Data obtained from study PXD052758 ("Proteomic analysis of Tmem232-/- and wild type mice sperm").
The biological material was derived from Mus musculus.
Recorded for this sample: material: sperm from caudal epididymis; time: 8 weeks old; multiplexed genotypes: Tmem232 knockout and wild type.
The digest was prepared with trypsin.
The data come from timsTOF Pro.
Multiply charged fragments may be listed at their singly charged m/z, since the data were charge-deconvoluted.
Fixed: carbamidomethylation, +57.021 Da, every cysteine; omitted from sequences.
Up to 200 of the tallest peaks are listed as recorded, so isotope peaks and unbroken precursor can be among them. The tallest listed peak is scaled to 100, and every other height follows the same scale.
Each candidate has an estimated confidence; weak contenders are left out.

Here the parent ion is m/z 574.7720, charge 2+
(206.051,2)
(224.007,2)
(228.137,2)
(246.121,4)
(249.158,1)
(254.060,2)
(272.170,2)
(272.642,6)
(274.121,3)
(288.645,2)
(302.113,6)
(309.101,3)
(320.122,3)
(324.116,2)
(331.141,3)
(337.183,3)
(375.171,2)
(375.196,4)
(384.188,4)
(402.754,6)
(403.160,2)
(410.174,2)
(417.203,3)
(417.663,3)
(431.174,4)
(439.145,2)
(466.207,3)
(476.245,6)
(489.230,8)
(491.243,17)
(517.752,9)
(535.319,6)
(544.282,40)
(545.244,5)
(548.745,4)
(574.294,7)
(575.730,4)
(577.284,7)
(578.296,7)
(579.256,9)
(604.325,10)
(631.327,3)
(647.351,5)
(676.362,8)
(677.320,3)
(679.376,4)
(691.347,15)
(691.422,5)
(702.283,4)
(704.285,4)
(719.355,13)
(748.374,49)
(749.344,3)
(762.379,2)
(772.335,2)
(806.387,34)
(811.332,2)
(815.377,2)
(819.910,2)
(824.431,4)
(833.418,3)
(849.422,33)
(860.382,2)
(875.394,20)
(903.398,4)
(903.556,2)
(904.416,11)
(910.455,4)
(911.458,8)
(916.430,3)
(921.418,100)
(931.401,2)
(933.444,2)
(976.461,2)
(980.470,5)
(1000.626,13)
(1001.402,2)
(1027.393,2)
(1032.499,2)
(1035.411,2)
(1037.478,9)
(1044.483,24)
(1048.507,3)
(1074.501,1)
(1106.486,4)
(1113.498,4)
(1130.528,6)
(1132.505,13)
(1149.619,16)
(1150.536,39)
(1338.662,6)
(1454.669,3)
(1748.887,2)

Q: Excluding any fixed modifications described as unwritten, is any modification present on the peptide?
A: No, nothing to report.

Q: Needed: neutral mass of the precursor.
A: It comes to 1147.529 Da, via (m/z − 1.00728) × 2.

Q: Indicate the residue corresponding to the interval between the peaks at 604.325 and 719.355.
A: Subtraction gives 115.030, which matches the residue mass of aspartate (D) (115.027).

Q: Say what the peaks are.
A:
491.243,y5
604.325,y6 +I
719.355,y7 +D
806.387,y8 +S
921.418,y9 +D
517.752,y10^2+ +L
228.137,b2 +NL
931.401,b9
903.398,y9-H2O
431.174,int LDSD

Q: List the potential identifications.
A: NLDSDIEGSAK
Match confidence: very high, 99%

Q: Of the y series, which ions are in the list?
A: y5, y6, y7, y8, y9 and y10.